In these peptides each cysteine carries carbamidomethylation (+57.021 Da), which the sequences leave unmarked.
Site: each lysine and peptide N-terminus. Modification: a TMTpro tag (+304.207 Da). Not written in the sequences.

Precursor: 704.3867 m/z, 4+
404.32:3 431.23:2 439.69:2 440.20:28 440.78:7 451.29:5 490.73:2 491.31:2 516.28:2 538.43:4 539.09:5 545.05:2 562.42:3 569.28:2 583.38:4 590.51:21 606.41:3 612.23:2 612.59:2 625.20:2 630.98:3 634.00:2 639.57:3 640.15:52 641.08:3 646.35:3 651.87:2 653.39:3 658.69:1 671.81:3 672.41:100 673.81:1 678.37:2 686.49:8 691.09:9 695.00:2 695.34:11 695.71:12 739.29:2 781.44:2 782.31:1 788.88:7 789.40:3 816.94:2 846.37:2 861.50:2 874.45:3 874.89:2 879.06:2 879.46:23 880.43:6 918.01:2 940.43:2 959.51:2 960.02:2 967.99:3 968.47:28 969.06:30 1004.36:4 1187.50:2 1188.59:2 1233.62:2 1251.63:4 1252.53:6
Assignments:
  451.29 y1 +K
  538.43 y2 +S
  653.39 y3 +D
  879.46 y5 +PE
  490.73 y6^2 +T
  590.51 b7^2
  781.44 b11^2
  874.45 b13^2 +AD
  918.01 b14^2 +S
  440.20 y5^2 or b3^2
  968.47 y17^2 or b15^2
  880.43 y5 isotope
Potential peptides: {"KAAGATAPPSTADSTPEDSK": "99%"}
PTMs: only the fixed ones | Formula: C102[13C]21H203N25[15N]6O42 | Calculated monoisotopic mass: 2813.5229 Da | Share of listed intensity explained: 27% | Backbone bonds with an ion: 8 of 19 | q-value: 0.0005 | Measured neutral mass: 2813.518 Da | Order not shown by the fragments: K1-A7, P8-T11, A12-D13, P16-E17

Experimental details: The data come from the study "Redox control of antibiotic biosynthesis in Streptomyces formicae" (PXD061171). The material is from Streptomyces formicae. Recorded for this sample: material: whole-cell biomass; medium: SFM agar; time: 5 days growth. Enzyme used for proteolysis: trypsin. Acquisition details: instrument Orbitrap Eclipse, fragmentation CID. Low-resolution MS/MS; allow 0.5 m/z on fragment masses.